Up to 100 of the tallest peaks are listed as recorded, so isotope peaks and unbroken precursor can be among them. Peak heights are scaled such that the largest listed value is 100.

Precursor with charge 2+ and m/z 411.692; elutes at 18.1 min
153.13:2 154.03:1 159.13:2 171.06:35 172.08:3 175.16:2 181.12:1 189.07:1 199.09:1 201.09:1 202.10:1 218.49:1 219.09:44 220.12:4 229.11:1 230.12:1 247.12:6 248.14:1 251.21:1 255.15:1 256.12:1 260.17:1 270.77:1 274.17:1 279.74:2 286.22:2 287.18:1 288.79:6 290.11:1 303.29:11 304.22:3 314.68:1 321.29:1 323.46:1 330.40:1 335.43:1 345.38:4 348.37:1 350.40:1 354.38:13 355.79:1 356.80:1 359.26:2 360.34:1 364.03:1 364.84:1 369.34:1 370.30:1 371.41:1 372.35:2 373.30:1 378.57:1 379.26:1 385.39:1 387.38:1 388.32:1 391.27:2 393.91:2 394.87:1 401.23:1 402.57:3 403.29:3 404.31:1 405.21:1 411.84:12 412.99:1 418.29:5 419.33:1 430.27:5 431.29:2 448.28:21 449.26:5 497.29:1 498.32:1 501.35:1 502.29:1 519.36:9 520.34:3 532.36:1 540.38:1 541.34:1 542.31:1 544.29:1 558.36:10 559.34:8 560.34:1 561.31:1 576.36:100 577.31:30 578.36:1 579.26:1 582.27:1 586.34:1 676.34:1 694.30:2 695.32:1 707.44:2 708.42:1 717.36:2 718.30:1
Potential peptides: {"DMGTDRK": "secure"}
Molecular formula: C31H55N11O13S | Monoisotopic mass: 821.3702 Da | Intensity explained: 57%
Explained peaks: {"219.09": "a2", "247.12": "b2", "279.74": "y5-H2O++", "288.79": "y5++", "303.29": "y2", "354.38": "y6++", "418.29": "y3", "419.33": "y3 isotope", "519.36": "y4", "558.36": "y5-H2O", "576.36": "y5", "577.31": "y5 isotope", "707.44": "y6", "708.42": "y6 isotope"}

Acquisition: Recorded for this sample: organism: enrichment culture (Acetobacterium wieringae and Comamonas sp.); material: cells; medium: H2/bicarbonate minimal medium; treatment: no isoprene; time: 10 days. Protein cleavage by trypsin. Mass spectrometer Orbitrap Fusion Lumos, fragmentation HCD. Low-resolution MS/MS; allow 0.5 m/z on fragment masses.